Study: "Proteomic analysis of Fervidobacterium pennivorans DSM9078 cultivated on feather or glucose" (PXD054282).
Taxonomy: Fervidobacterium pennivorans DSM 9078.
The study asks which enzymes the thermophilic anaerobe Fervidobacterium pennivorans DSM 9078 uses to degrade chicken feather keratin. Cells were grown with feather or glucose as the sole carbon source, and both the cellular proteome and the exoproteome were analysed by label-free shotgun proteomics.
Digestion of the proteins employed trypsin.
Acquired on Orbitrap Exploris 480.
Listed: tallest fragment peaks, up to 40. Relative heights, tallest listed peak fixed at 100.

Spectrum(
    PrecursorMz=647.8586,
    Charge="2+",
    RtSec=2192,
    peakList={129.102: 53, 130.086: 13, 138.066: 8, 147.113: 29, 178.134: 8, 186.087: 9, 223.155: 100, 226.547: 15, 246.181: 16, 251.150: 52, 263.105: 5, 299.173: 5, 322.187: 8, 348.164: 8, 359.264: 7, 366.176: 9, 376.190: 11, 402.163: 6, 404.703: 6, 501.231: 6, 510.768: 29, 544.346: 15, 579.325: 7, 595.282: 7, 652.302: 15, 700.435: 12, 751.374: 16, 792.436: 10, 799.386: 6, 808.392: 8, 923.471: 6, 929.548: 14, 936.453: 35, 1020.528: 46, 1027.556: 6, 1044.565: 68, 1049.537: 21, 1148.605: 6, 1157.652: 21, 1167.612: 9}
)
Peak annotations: [(129.102, "y(1)-H2O"), (130.086, "y(1)-NH3"), (147.113, "y(1)"), (186.087, "int(QG)"), (223.155, "a(2)"), (246.181, "y(2)"), (251.150, "b(2)"), (299.173, "int(GQL)"), (348.164, "b(3)-H2O"), (359.264, "y(3)"), (366.176, "b(3)"), (376.190, "b(7)++"), (402.163, "int(DTQG)"), (404.703, "b(8)++"), (544.346, "y(5)"), (579.325, "y(11)++"), (595.282, "b(5)"), (652.302, "b(6)"), (700.435, "y(7)"), (751.374, "b(7)"), (808.392, "b(8)"), (929.548, "y(9)"), (936.453, "b(9)"), (1044.565, "y(10)"), (1049.537, "b(10)"), (1148.605, "b(11)"), (1157.652, "y(11)")]
Potential peptides:
1. HIDTQGVGQLVK 0.99
Chemical formula: C56H95N17O18 | Monoisotopic mass: 1293.7041 Da | Precursor error: -1.1 ppm | Intensity explained: 78% | Bond coverage: 10 of 11 | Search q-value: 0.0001 | Protein: Pyruvate, phosphate dikinase (Ferpe_0884, H9UBV4) | Residues: 808-819 | Observed mass: 1293.703 Da | Residues whose order the peaks leave open: T4-Q5